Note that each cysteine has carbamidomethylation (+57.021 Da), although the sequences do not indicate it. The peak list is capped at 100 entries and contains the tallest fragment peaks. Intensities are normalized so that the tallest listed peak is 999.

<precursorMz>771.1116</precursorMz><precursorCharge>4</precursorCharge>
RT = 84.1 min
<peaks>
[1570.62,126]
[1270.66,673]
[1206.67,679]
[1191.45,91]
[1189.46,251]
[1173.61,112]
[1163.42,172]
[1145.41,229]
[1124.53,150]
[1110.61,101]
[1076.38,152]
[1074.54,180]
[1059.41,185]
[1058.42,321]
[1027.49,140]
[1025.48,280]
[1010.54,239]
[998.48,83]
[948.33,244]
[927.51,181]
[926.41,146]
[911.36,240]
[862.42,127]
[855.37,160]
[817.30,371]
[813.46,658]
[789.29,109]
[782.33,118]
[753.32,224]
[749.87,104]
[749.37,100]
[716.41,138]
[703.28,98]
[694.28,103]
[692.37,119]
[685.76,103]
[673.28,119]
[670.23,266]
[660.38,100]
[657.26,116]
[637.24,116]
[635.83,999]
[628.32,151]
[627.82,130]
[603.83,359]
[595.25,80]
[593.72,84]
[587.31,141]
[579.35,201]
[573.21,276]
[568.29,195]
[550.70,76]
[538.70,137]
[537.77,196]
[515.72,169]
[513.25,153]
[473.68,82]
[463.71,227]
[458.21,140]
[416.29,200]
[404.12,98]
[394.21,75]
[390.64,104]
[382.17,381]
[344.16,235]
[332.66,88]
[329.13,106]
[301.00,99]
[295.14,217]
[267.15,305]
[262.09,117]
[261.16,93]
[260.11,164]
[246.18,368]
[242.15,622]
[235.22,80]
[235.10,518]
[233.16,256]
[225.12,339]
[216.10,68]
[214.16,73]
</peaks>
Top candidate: LQCDQHEFMQSFFLPVM(ox)NPHYAVVK
How sure: 0.99
Lower-ranked matches: -
Chemical formula: C140H205N35O38S3
Precursor error: -5.6 ppm
From protein: Rhamnogalacturonan lyase domain-containing protein (NITMOv2_3655, A0A0K2GHF5)
Species: Nitrospira moscoviensis
Residues the ladder does not order: L1-Q2, C3-H6, Q10-F13, A22-V23, V24-K25
Ions assigned: a2 at 214.16 | b2-NH3 at 225.12 | b2 at 242.15 | y2 at 246.18 | int PVM(ox) at 344.16 | int SFF at 382.17 | int QCD at 404.12 | y4 at 416.29 | int PVM(ox)N at 458.21 | y9^2 at 537.77 | int PHYAV at 568.29 | y5 at 579.35 | y10^2 at 587.31 | b9^2 at 595.25 | y11-CH4SO^2 at 603.83 | y11^2 at 635.83 | y12-CH4SO^2 at 660.38 | y12^2 at 692.37 | b11-NH3^2 at 694.28 | y6 at 716.41 | b6 at 782.33 | y7 at 813.46 | b7 at 911.36 | y8 at 927.51 | y9-CH4SO at 1010.54 | b8 at 1058.42 | y9 at 1074.54 | y10 at 1173.61 | b9 at 1189.46 | y11-CH4SO at 1206.67 | y11 at 1270.66

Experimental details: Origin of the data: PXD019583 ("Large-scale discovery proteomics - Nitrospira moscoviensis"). The sample under study is from Nitrospira moscoviensis. Experimental condition: run type: fraction series; strain: M-1; genome: NZ_CP011801.1; material: cells; medium: NOB mineral salts medium with nitrite; setting: membrane bioreactor, steady state; extract: soluble protein fraction, high pH reversed-phase fractionated; fraction: high pH fraction 7. The sample was digested using trypsin. MS/MS acquired on Q Exactive.